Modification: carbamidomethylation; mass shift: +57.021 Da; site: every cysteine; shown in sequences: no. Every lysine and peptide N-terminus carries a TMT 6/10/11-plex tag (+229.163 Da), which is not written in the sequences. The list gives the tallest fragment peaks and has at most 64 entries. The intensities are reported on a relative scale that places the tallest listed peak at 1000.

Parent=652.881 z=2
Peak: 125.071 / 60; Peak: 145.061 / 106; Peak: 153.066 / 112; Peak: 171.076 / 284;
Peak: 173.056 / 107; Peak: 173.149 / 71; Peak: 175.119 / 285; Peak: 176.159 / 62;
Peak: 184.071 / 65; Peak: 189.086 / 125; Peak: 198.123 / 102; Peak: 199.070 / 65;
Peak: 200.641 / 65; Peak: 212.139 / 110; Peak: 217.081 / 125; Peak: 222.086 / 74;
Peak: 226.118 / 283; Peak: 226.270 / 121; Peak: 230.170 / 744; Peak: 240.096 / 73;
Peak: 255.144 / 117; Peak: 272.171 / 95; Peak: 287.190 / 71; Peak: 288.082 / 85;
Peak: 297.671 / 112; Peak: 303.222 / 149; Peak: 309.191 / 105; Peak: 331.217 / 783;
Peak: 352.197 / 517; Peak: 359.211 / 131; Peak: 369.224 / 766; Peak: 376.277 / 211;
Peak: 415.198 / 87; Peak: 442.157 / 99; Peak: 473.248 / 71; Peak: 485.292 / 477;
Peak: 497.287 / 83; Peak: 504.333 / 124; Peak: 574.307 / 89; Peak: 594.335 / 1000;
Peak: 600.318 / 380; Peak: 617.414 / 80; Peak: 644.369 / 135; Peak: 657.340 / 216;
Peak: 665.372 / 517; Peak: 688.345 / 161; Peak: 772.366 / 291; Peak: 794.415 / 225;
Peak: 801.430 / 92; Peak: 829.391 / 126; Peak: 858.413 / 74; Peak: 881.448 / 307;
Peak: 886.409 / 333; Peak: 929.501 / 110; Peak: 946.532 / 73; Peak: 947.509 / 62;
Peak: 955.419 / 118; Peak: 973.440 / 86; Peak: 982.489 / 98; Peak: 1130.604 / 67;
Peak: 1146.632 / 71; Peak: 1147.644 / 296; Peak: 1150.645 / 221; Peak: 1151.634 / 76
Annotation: 376.277 y1, 504.333 y2, 617.414 y3, 359.211 b1, 473.248 b2, 574.307 b3, 688.345 b4, 801.430 b5, 929.501 b6, 331.217 a1, 644.369 prec-NH3²⁺, 230.170 whole tag
Peptide call: ENTNLQK
Probability: 95%
PTMs: only the fixed ones
Formula: C50[13C]8H99N13[15N]2O18
Share of listed intensity explained: 22%
Bonds covered: 6 of 6
Organism: Homo sapiens

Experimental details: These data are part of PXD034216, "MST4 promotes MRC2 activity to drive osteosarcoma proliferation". Sample origin: Homo sapiens. Conditions of this sample: strain: SaOS-2; material: osteosarcoma cells; tmt mix: MST4 overexpression and empty vector control, three replicates each. Cleaved with trypsin. Mass spectrometer Orbitrap Fusion, fragmentation HCD.